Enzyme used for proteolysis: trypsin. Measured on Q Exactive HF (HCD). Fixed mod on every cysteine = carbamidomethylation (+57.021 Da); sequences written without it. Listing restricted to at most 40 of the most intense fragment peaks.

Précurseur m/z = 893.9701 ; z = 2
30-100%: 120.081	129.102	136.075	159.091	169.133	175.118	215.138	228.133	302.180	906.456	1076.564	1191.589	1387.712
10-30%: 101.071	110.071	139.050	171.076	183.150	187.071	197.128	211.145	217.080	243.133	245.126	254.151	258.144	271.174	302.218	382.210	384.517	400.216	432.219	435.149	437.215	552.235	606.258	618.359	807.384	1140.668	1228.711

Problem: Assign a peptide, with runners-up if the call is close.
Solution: GGLATPVN[Deamidated]GLLIQDFDR
Probability correct: 99%

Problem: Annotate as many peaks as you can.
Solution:
- 175.12: y1
- 437.22: y3
- 552.24: y4
- 906.46: y7
- 1076.56: y9
- 1191.59: y10
- 1387.71: y12
- 228.13: b3
- 400.22: b5
- 382.21: b5-H2O
- 169.13: int(PV-CO)
- 197.13: int(PV)
- 101.07: immonium Q
- 120.08: immonium F

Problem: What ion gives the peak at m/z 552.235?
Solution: Ion y4 is the peak at m/z 552.235: the last 4 residues (DFDR), charge 1+.

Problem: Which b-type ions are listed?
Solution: b3 and b5.

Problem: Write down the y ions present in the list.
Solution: y1, y3, y4, y7, y9, y10 and y12.